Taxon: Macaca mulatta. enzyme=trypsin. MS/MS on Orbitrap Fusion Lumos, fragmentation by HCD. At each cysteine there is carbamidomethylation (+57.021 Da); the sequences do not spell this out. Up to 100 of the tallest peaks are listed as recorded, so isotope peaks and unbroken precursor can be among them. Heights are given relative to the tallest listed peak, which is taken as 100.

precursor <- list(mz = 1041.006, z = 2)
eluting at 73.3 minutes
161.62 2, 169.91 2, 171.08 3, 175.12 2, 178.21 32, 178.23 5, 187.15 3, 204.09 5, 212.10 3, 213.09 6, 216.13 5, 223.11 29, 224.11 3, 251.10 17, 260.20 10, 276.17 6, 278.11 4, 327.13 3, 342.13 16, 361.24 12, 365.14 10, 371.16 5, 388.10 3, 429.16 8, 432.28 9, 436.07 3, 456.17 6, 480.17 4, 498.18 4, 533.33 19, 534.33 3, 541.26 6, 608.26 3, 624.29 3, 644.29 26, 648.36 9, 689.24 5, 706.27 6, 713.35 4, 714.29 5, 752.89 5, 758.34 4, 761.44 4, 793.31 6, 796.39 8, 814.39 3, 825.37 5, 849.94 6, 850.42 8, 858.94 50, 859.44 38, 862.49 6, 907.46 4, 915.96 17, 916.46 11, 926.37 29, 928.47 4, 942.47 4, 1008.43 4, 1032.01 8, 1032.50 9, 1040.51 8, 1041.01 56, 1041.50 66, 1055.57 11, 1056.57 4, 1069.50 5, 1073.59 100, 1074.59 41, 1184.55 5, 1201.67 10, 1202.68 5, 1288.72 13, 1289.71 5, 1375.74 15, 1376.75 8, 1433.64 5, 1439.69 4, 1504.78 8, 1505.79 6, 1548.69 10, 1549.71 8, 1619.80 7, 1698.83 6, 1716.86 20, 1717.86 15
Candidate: SYNPDESSKPNTIDTATLK
How sure: confident
Other contenders: none
PTMs: none
Molecular formula: C88H141N23O35
Monoisotopic mass: 2079.9960 Da
Bond coverage: 15 of 18
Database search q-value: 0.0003
Neutral mass: 2079.997 Da
Cleavage: one end was not made by the enzyme
Order taken from the database: S1-Y2, P10-N11, L18-K19
Annotation: 260.20 (y2+), 361.24 (y3+), 432.28 (y4+), 533.33 (y5+), 648.36 (y6+), 761.44 (y7+), 862.49 (y8+), 1073.59 (y10+), 1201.67 (y11+), 1288.72 (y12+), 1375.74 (y13+), 1504.78 (y14+), 752.89 (y14++), 1619.80 (y15+), 1716.86 (y16+), 858.94 (y16++), 915.96 (y17++), 251.10 (b2+), 365.14 (b3+), 706.27 (b6+), 793.31 (b7+), 1008.43 (b9+), 1433.64 (b13+), 1548.69 (b14+), 825.37 (b15++), 1055.57 (y10-H2O+), 849.94 (y16-H2O++), 850.42 (y16-NH3++), 907.46 (y17-NH3++), 689.24 (b6-NH3+), 223.11 (a2+), 1032.01 (precursor-H2O++), 1041.01 (precursor++), 212.10 (internal NP), 213.09 (internal PD), 216.13 (internal SK), 278.11 (internal YN), 327.13 (internal NPD), 342.13 (internal PDE), 429.16 (internal PDES), 456.17 (internal NPDE), 541.26 (internal PNTID), 644.29 (internal PDESSK), 224.11 (a2+ M+1), 534.33 (y5+ M+1), 859.44 (y16++ M+1), 916.46 (y17++ M+1), 1032.50 (precursor-H2O++ M+1), 1056.57 (y10-H2O+ M+1), 1074.59 (y10+ M+1), 1202.68 (y11+ M+1), 1289.71 (y12+ M+1), 1376.75 (y13+ M+1), 1505.79 (y14+ M+1), 1717.86 (y16+ M+1)